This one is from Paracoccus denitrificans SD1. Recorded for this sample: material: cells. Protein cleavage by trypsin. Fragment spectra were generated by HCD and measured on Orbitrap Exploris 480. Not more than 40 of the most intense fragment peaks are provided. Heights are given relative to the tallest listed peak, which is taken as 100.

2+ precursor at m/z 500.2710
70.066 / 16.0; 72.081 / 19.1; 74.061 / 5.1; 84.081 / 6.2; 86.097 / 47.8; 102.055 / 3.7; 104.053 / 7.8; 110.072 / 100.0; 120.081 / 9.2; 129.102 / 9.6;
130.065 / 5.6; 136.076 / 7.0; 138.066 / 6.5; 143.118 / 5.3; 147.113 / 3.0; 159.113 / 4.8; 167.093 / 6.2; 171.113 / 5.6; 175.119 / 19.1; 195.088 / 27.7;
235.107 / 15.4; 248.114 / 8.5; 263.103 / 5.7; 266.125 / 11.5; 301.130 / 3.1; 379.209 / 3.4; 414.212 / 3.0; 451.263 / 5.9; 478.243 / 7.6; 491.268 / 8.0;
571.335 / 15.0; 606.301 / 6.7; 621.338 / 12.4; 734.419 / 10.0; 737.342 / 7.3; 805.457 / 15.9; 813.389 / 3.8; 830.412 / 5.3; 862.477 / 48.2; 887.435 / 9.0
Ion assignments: L/I immonium at 86.097 | E immonium at 102.055 | H immonium at 110.072 | F immonium at 120.081 | LG-28 internal at 143.118 | a2 at 167.093 | LG internal at 171.113 | y1 at 175.119 | b2 at 195.088 | b3-18 at 248.114 | b3 at 266.125 | b4 at 379.209 | parent-18^2 at 491.268 | y5 at 621.338 | y6 at 734.419 | y7 at 805.457 | y8 at 862.477
Putative IDs: {"HGALGFLER": 0.99}
Elemental formula: C45H70N14O12
Precursor mass error: -2.3 ppm
Intensity explained: 66%
Backbone bonds with an ion: 5 of 8
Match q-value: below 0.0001
Protein's organism: Paracoccus denitrificans
Observed mass: 998.527 Da
Residues the ladder does not order: G5-E8